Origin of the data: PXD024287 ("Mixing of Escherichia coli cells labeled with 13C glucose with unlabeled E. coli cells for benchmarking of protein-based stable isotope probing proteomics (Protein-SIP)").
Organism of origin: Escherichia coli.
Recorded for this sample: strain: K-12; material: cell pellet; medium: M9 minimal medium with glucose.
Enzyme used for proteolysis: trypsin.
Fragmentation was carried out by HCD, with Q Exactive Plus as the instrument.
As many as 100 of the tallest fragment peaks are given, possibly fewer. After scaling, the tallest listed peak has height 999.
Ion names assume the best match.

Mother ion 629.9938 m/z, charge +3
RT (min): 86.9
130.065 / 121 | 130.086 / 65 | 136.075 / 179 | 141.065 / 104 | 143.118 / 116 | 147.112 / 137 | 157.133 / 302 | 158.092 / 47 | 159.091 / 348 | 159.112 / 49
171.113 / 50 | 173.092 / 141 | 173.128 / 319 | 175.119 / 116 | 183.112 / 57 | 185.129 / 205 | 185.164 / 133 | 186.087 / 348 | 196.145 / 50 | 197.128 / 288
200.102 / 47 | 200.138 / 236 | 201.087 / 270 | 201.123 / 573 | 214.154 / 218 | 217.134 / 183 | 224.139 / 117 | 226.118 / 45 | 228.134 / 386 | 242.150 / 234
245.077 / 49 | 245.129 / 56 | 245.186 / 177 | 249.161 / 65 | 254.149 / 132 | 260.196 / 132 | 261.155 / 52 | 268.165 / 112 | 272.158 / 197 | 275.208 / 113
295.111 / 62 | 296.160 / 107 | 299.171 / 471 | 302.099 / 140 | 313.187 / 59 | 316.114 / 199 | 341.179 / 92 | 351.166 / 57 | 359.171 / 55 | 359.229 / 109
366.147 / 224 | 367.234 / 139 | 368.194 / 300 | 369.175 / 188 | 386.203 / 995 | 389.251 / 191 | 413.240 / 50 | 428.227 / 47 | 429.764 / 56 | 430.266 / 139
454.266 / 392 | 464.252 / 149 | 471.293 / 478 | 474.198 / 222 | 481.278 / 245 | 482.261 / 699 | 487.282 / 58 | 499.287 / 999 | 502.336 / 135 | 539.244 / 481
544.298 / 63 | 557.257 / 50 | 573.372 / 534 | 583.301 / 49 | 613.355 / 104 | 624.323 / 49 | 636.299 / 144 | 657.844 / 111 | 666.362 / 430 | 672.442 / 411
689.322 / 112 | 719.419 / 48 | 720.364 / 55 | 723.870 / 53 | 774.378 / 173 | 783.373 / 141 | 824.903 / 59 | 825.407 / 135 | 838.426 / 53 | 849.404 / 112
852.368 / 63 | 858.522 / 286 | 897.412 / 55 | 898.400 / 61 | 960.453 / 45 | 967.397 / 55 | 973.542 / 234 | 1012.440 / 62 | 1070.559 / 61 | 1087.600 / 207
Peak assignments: 147.11: y1; 275.21: y2; 389.25: y3; 502.34: y4; 573.37: y5; 672.44: y6; 858.52: y7; 429.76: y7++; 973.54: y8; 487.28: y8++; 1087.60: y9; 544.30: y9++; 666.36: y11++; 723.87: y12++; 242.15: b2; 313.19: b3; 557.26: b5; 130.09: y1-NH3; 1070.56: y9-NH3; 657.84: y11-NH3++; 224.14: b2-H2O; 296.16: b3-NH3; 539.24: b5-H2O; 636.30: b6-H2O; 783.37: b7-H2O; 897.41: b8-H2O; 898.40: b8-NH3; 1012.44: b9-H2O; 214.15: a2; 624.32: prec-NH3+++; 299.17: internal ALN; 316.11: internal AED; 359.17: internal PFN; 474.20: internal DPFN; 159.09: imm W
Peptide: QLAEDPFNN[Deamidated]WVALNKK (98%)
Mods: deamidation on N9
Chemical formula: C86H130N22O26
Intensity explained: 34%
Bond coverage: 13 of 15
Source protein: Small ribosomal subunit protein bS1 (rpsA, P0AG69)
Location: 435-450
Residues the ladder does not order: Q1-L2, P6-F7